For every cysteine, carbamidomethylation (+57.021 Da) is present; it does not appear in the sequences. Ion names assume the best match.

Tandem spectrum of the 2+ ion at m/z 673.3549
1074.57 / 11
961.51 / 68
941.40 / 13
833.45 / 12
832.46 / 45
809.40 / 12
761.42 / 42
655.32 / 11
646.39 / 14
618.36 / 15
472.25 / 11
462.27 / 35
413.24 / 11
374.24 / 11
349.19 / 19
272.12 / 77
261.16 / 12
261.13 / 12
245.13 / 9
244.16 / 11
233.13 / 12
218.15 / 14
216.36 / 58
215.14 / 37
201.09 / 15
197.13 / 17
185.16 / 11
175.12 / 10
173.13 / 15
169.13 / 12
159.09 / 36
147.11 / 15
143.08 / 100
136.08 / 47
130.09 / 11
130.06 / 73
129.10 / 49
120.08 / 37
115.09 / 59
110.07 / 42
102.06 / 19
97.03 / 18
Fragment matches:
y1 +K: 147.11
y2 +A: 218.15
y3 +M: 349.19
y4 +L: 462.27
y6 +AI: 646.39
y7 +D: 761.42
y8 +A: 832.46
y9 +E: 961.51
y10 +I: 1074.57
b2 +AA: 143.08
b3 +E: 272.12
y1-18: 129.10
y1-17: 130.09
y9-18^2: 472.25
a2: 115.09
internal AE: 201.09
internal DAIL: 413.24
immonium E: 102.06
Candidate peptides: {"AAEIEADAILMAK": "99%"}
Elemental formula: C58H100N14O20S | Calculated mass: 1344.6959 Da | Error: -0.5 ppm | Matched intensity: 53% | Cleavages seen: 10 of 12 | Protein's organism: Streptococcus mutans | Observed mass: 1344.695 Da

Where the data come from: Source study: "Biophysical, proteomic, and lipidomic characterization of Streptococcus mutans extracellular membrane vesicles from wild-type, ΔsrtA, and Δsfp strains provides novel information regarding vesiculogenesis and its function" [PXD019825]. organism=Streptococcus mutans serotype C. Conditions of this sample: material: cytoplasmic membrane; medium: Terleckyj defined medium; genotype: sfp deletion. The protein sample was treated with trypsin for digestion. Instrument: Q Exactive HF.